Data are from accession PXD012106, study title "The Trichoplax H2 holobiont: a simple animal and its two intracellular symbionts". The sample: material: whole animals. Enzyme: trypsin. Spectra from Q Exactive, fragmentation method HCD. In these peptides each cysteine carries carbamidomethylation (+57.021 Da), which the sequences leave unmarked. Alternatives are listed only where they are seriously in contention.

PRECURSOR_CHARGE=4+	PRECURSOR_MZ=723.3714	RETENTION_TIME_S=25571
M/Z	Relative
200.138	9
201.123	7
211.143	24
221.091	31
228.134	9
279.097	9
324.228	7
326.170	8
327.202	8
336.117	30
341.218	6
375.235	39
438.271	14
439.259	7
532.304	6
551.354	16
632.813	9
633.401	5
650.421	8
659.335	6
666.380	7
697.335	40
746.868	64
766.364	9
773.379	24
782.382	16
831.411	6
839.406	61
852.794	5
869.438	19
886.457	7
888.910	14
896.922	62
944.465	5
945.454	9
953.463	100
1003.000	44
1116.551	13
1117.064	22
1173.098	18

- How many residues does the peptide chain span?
  25 residues.

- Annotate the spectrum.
  375.24: y3 +LSR | 766.36: y6 +FED | 632.81: y10(2+) | 697.34: y11(2+) +E | 746.87: y12(2+) +V | 782.38: y13(2+) +A | 839.41: y14(2+) +N | 896.92: y15(2+) +D | 953.46: y16(2+) +L | 1003.00: y17(2+) +V | 1116.55: y19(2+) +NL | 1173.10: y20(2+) +L | 221.09: b2 +GY | 336.12: b3 +D | 659.34: b6 +PLL | 773.38: b7 +N | 886.46: b8 +L | 944.47: y16-18(2+) | 869.44: b8-17 | 200.14: internal-LN-28 | 201.12: internal-LS | 211.14: internal-PL | 228.13: internal-LN | 279.10: internal-YD | 324.23: internal-PLL | 326.17: internal-DPL | 327.20: internal-NLV | 341.22: internal-LLN | 438.27: internal-PLLN | 551.35: internal-PLLNL | 650.42: internal-PLLNLV

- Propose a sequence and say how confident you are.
  GYDPLLNLVLDNAVENLRDFEDLSR (confident, 99%)

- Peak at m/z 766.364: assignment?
  Identity of m/z 766.364: y6 - the last 6 residues (FEDLSR), charge 1+.

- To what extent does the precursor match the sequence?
  The calculated m/z equals 723.3700; accordingly, the error equals +2.0 ppm.

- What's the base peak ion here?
  Peak at m/z 953.463, assigned y16(2+): the last 16 residues (LDNAVENLRDFEDLSR), charge 2+.